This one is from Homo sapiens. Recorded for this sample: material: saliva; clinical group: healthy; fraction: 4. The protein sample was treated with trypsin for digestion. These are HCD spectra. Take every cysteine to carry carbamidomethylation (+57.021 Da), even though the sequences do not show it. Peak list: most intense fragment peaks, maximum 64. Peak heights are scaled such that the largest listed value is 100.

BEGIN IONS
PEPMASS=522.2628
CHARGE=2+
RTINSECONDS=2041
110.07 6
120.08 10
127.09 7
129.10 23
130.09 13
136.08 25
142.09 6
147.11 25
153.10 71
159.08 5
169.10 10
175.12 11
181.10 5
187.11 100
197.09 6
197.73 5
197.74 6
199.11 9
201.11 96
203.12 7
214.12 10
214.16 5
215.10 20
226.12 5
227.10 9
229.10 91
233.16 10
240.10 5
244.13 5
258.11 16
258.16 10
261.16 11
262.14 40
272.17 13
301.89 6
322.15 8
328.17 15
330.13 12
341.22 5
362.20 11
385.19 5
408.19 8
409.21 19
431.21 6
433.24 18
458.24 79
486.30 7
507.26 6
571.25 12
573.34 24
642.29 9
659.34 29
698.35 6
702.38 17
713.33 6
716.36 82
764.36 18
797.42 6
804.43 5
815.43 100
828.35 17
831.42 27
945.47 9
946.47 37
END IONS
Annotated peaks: 815.43 = y9+; 201.11 = a2+; 229.10 = b2+; 716.36 = y8+; 946.47 = y10+; 659.34 = y7+; 147.11 = y1+; 129.10 = y1-H2O+; 433.24 = y5+; 258.11 = EAG internal; 328.17 = b3+; 130.09 = y1-NH3+; 362.20 = y4+; 227.10 = PE internal; 199.11 = PE-CO internal; 698.35 = y8-H2O+; 797.42 = y9-H2O+; 240.10 = EAG-H2O internal; 385.19 = b4+; 159.08 = GT internal
Candidate: PMVGPEAGGTK
Confidence: secure, 99%
Modifications: none; Formula: C44H74N12O15S; Theoretical neutral mass: 1042.5117 Da; Bonds covered: 7 of 10; Source protein: STE20-like serine/threonine-protein kinase (SLK, Q9H2G2); Location: 588-598; Stretches of unproven order: P5-E6, G8-T10